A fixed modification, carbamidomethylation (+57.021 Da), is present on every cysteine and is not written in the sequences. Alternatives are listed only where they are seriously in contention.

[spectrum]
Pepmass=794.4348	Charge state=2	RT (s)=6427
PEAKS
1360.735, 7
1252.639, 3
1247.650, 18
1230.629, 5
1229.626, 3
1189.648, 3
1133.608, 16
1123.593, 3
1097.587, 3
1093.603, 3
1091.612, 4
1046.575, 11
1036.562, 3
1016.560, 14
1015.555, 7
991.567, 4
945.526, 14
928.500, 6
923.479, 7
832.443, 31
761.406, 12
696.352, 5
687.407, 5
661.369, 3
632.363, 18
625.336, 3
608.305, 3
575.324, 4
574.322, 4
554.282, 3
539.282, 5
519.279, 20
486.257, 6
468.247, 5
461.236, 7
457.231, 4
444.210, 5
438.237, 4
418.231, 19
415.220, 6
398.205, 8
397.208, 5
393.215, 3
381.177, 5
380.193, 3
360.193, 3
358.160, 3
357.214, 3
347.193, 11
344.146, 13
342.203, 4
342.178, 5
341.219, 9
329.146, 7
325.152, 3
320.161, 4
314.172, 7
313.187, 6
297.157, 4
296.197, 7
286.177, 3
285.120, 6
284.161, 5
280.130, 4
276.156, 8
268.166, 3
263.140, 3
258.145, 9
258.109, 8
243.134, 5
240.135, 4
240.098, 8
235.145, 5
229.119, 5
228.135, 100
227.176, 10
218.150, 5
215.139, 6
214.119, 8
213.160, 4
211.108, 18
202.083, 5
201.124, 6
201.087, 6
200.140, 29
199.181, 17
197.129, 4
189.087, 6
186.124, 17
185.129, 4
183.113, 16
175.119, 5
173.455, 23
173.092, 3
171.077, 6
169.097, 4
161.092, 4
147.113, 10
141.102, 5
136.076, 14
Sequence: ININSTIAELTAAEK (prob. 0.99)
Formula: C68H118N18O25
Error: +2.2 ppm
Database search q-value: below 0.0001
Neutral mass: 1586.855 Da
Residues whose order the peaks leave open: I1-N2
Annotated peaks:
y1 147.11
TA internal 173.09
IA internal 185.13
TI-H2O internal 197.13
a2 200.14
AE internal 201.09
NS internal 202.08
b2-NH3 211.11
TI internal 215.14
b2 228.14
EL internal 243.13
y2-H2O 258.15
TIA-H2O internal 268.17
y2 276.16
TIA internal 286.18
IAE internal 314.17
b3 341.22
NIN internal 342.18
y3 347.19
LTAA internal 357.21
TIAE internal 415.22
y4 418.23
b4-NH3 438.24
y5 519.28
b6-H2O 625.34
y6 632.36
y7 761.41
y8 832.44
y9-NH3 928.50
y9 945.53
y10 1046.58
y11 1133.61
y12-NH3 1230.63
y12 1247.65
y13 1360.74
Probably co-isolated: STSAFTGFVLLNEAK (2+, m/z 792.92): b2 189.09, y2 218.15, y4 461.24, y5 574.32, y6 687.41, y10 1091.61

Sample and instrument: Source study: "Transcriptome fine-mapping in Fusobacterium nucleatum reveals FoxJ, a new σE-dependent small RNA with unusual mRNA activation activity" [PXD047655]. Source organism: Fusobacterium nucleatum subsp. nucleatum ATCC 23726. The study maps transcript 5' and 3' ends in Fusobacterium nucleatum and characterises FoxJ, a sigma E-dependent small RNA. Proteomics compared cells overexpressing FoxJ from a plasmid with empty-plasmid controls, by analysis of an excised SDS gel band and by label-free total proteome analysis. Sample details: strain: ATCC 23726; material: cells; genome: NZ_CP028109.1. Proteins were proteolysed with trypsin. MS2 spectra: HCD, acquired on Orbitrap Fusion.